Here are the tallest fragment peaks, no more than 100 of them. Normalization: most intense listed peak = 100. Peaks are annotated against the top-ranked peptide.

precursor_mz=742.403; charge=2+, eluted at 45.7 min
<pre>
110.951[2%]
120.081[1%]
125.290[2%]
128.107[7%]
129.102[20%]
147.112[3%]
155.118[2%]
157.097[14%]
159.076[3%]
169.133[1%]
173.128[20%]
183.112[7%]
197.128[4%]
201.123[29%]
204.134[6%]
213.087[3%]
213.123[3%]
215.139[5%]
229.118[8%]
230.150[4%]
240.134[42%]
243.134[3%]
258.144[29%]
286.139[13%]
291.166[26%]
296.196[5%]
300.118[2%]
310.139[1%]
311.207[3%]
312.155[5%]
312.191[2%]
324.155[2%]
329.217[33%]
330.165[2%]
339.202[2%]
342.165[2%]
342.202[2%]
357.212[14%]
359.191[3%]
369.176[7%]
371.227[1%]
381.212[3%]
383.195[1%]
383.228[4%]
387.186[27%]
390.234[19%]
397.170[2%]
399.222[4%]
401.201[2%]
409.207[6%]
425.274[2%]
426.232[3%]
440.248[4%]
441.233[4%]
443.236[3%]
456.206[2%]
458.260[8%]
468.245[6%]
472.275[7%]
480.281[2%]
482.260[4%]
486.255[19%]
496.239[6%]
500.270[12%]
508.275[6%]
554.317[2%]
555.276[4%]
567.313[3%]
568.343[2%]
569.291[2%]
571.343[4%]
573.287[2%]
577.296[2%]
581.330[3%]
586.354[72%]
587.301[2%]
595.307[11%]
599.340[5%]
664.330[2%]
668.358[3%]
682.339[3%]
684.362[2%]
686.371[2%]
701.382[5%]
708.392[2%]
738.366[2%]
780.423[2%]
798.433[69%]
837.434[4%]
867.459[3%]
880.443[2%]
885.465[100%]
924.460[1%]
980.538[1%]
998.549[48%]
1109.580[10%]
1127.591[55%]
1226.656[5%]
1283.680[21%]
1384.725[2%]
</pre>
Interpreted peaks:
147.11 y1 +K
204.13 y2 +G
291.17 y3 +S
390.23 y4 +V
586.35 y6 +PV
701.38 y7 +D
798.43 y8 +P
885.47 y9 +S
443.24 y9^2+
998.55 y10 +I
1127.59 y11 +E
1226.66 y12 +V
1283.68 y13 +G
1384.73 y14 +T
201.12 b2 +VT
258.14 b3 +G
357.21 b4 +V
486.26 b5 +E
599.34 b6 +I
686.37 b7 +S
129.10 y1-H2O
472.28 y5-NH3
568.34 y6-H2O
780.42 y8-H2O
867.46 y9-H2O
980.54 y10-H2O
1109.58 y11-H2O
183.11 b2-H2O
240.13 b3-H2O
339.20 b4-H2O
468.25 b5-H2O
581.33 b6-H2O
668.36 b7-H2O
880.44 b9-H2O
173.13 a2
230.15 a3
329.22 a4
458.26 a5
571.34 a6
157.10 int GV
159.08 int TG
169.13 int PV-CO
197.13 int PV
213.09 int PD
215.14 int EI-CO
229.12 int VE
243.13 int EI
286.14 int GVE
296.20 int PVV
300.12 int SPD
310.14 int PDP
312.16 int DPV
330.17 int EIS
342.20 int VEI
383.23 int PVVS
387.19 int TGVE
397.17 int SPDP
399.22 int GVEI
409.21 int PDPV
440.25 int PVVSG
508.28 int PDPVV
595.31 int PDPVVS
Likeliest peptide: VTGVEISPDPVVSGK (near certain)
Mods: none | Chemical formula: C65H110N16O23 | Monoisotopic mass: 1482.7930 Da | Explained intensity: 89% | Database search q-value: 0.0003 | Neutral mass: 1482.791 Da | Order not shown by the fragments: P10-V11

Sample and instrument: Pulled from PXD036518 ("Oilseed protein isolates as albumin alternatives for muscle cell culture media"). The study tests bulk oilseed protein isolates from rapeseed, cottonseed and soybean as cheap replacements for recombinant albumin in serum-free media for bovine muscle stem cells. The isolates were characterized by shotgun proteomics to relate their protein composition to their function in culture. Experimental condition: organism: Brassica napus; material: rapeseed protein isolate; extract: alkaline extraction, acid precipitation, soluble at pH 7.2, ultrafiltration 3 kDa. The enzyme used for digestion was trypsin. Tandem mass spectra were obtained on Orbitrap Exploris 480 by means of HCD fragmentation.